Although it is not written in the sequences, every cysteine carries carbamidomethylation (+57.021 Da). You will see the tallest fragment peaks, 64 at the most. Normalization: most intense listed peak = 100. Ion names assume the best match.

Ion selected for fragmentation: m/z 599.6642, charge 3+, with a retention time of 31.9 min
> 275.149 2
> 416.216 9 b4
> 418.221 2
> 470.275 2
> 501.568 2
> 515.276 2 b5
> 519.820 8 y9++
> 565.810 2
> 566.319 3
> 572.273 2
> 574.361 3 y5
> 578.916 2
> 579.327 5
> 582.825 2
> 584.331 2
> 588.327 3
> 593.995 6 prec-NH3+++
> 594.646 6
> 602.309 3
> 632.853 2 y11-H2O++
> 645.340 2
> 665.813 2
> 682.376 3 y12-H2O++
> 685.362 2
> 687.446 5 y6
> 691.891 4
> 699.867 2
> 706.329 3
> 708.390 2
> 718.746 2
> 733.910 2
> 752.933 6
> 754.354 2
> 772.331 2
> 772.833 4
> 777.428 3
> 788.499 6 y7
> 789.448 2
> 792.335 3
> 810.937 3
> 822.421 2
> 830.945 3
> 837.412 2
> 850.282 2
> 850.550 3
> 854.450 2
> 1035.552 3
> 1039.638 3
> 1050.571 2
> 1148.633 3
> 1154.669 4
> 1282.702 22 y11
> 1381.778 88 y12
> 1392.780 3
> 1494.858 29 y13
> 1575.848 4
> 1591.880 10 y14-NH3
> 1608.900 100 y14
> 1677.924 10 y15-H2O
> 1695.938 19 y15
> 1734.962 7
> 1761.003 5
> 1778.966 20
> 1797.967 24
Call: TSNIVEDLHTIQVLSK (confidence 0.99)
Chemical formula: C78H133N21O27
Monoisotopic mass: 1795.9680 Da
Mass error: +1.6 ppm
Matched intensity: 65%
Bonds covered: 9 of 15
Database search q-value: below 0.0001
Precursor neutral mass: 1795.971 Da

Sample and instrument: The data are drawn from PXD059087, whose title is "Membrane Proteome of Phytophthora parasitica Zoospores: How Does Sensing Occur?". Sample: Phytophthora nicotianae. Sample details: material: zoospore flagella membrane fraction; time: zoospore stage; medium: V8 liquid medium, then 2% water agar for 7 days, zoospores released in water; extract: membrane-enriched (Mem-PER), SDS-PAGE gel band in-gel tryptic digest. Peptides were generated by digestion with trypsin. Mass spectrometer used: timsTOF Pro.